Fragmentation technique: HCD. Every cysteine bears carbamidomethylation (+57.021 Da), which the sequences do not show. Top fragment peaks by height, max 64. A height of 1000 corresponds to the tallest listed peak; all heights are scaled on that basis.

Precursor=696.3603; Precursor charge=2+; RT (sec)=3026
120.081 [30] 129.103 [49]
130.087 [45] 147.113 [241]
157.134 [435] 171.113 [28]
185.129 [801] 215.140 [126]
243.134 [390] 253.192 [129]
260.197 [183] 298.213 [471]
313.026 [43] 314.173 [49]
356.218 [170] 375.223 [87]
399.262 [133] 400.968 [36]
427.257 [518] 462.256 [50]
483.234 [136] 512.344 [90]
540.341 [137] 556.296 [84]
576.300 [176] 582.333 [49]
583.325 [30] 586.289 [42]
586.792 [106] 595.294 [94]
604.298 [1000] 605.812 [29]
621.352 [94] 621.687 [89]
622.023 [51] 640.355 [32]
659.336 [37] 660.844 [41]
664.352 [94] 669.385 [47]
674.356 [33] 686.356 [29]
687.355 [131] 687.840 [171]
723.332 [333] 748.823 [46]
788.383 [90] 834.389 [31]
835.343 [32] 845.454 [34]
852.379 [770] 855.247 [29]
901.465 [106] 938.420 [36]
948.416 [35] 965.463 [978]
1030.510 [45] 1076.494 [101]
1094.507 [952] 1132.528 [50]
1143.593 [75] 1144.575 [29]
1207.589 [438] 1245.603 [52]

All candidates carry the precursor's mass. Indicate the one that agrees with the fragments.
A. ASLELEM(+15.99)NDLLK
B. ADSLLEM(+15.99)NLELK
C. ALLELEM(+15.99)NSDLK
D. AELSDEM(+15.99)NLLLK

Chosen: C (ALLELEM(+15.99)NSDLK).

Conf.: confident
Matched peaks:
- 604.30: y10²⁺
- 965.46: y8
- 1094.51: y9
- 185.13: b2
- 852.38: y7
- 427.26: b4
- 298.21: b3
- 1207.59: y10
- 157.13: a2
- 243.13: LE internal
- 723.33: y6
- 147.11: y1
- 260.20: y2
- 576.30: y5
- 687.84: parent-NH3²⁺
- 356.22: LLE internal
- 540.34: b5
- 483.23: y8²⁺
- 399.26: a4
- 687.36: parent-H2O²⁺
- 215.14: LE-CO internal
- 901.47: y8-CH4SO
- 1076.49: y9-H2O
- 595.29: y10-H2O²⁺
- 788.38: y7-CH4SO
- 512.34: a5
- 375.22: y3
- 1143.59: y10-CH4SO
- 1245.60: b11
- 462.26: y4
- 1132.53: b10
- 129.10: y1-H2O
- 669.39: b6
- 130.09: y1-NH3
- 1030.51: y9-CH4SO
- 660.84: y11²⁺
- 659.34: y6-CH4SO